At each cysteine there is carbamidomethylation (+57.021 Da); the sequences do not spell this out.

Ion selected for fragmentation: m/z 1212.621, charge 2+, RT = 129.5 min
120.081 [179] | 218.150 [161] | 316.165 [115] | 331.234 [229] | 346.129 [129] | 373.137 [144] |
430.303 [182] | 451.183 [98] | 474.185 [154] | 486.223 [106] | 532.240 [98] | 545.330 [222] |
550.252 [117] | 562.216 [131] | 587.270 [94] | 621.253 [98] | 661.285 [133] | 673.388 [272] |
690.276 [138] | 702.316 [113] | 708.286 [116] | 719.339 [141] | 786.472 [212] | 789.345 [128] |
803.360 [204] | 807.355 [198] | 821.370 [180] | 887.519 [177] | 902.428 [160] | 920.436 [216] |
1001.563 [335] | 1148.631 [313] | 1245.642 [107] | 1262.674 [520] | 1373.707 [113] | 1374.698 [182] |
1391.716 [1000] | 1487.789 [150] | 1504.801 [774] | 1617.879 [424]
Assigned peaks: {"218.15": "y2 +AK", "331.23": "y3 +L", "430.30": "y4 +V", "545.33": "y5 +D", "673.39": "y6 +Q", "786.47": "y7 +L", "887.52": "y8 +T", "1001.56": "y9 +N", "1148.63": "y10 +F", "1262.67": "y11 +N", "1391.72": "y12 +E", "1504.80": "y13 +I", "1617.88": "y14 +L", "550.25": "b5", "807.36": "b7 +EQ", "920.44": "b8 +L", "1245.64": "y11-NH3", "1373.71": "y12-H2O", "1374.70": "y12-NH3", "316.17": "b3-H2O", "532.24": "b5-H2O", "661.29": "b6-H2O", "789.35": "b7-H2O", "902.43": "b8-H2O", "373.14": "int. DEQ", "451.18": "int. SFTD", "474.19": "int. TDEQ", "486.22": "int. DEQL", "120.08": "imm(F)"}
Candidate: VSFTDEQLIENFNTLQDVLAK
Chance of being right: 99%
Modified residues: none | Chemical formula: C108H170N26O37 | Intensity explained: 83% | Backbone bonds with an ion: 14 of 20 | Taxon: Staphylococcus aureus | Precursor neutral mass: 2423.227 Da

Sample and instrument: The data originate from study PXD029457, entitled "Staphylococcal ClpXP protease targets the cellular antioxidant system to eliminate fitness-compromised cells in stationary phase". The sample was taken from Staphylococcus aureus. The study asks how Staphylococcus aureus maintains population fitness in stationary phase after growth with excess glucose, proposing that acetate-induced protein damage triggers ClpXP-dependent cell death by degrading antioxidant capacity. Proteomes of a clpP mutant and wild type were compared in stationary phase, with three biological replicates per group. Cleavage enzyme: trypsin. Mass spectrometer used: Orbitrap Fusion Lumos.